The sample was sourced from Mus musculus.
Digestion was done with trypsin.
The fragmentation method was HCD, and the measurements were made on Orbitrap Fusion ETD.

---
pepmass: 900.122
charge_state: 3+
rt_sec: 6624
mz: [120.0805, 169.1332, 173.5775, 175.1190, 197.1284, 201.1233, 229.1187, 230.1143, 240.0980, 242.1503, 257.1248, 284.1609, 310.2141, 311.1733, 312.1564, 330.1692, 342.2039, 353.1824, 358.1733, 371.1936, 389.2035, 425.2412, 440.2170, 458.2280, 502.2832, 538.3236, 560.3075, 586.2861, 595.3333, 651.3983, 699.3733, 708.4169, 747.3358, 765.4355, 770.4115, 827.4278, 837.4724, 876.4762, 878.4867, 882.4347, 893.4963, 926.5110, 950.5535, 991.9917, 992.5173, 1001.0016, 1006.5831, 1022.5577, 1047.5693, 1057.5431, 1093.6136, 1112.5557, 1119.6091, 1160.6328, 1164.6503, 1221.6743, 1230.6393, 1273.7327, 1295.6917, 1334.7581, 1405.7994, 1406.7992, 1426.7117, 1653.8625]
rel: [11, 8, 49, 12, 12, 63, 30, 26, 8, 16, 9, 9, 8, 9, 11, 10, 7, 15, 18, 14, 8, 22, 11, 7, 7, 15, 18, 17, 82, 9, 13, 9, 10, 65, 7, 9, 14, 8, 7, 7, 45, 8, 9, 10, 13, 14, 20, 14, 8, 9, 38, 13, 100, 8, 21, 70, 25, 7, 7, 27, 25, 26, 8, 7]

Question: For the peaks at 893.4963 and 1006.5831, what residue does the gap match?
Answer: The gap comes to 113.0868. The residue that fits is leucine or isoleucine (L/I), residue mass 113.0841.

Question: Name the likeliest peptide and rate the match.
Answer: {"DITQQLQSMC[Methylthio]VALGASIQGLPSHVR": "99%"}

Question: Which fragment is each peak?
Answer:
595.3333: y5
1221.6743: y12
765.4355: y7
201.1233: a2
893.4963: y8
1093.6136: y10
229.1187: b2
1334.7581: y13
1406.7992: y14 isotope
230.1143: internal TQ
1405.7994: y14
1164.6503: y11
1006.5831: y9
358.1733: internal TQQ
586.2861: b5
242.1503: internal QL
699.3733: b6
1112.5557: y21-17^2
175.1190: y1
440.2170: b4-18
312.1564: b3-18
991.9917: y19-17^2
330.1692: b3
827.4278: b7
708.4169: y6
257.1248: internal QQ
876.4762: y8-17
458.2280: b4
1653.8625: y16